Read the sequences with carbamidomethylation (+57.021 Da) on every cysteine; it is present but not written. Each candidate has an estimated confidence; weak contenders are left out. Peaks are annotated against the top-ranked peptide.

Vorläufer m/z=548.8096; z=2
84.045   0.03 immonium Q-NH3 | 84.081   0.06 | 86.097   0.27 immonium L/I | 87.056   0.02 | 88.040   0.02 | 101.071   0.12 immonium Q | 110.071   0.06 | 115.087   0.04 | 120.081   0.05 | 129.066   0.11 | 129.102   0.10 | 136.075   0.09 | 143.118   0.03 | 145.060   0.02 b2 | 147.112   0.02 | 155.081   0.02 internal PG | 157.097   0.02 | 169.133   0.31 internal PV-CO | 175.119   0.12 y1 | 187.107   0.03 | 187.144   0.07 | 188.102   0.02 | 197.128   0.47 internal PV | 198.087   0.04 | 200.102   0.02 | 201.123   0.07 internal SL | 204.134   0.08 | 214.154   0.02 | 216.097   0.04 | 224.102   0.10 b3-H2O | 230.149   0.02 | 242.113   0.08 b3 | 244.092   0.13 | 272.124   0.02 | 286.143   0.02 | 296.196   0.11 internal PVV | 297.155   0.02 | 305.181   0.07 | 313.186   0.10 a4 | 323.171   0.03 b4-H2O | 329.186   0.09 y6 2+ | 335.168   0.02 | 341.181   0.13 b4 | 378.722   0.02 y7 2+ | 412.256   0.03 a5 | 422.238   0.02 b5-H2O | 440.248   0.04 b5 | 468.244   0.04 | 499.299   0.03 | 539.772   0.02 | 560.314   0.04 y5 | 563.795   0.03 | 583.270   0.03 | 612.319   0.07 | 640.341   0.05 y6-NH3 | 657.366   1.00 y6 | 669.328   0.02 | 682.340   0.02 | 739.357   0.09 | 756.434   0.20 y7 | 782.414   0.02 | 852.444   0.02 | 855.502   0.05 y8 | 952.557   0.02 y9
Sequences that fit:
#1 GSPVVPGSLQR (0.99)
Monoisotopic mass: 1095.6037 Da
Matched intensity: 69%
Bond coverage: 6 of 10
Organism: Phaeodactylum tricornutum
Observed mass: 1095.605 Da
Stretches of unproven order: G1-S2, G7-Q10

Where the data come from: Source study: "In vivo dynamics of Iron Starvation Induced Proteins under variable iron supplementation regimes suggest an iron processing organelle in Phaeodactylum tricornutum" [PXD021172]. Source organism: Phaeodactylum tricornutum. Sample details: material: cells. Digestion was done with trypsin. The experiment used Q Exactive Plus as its mass spectrometer.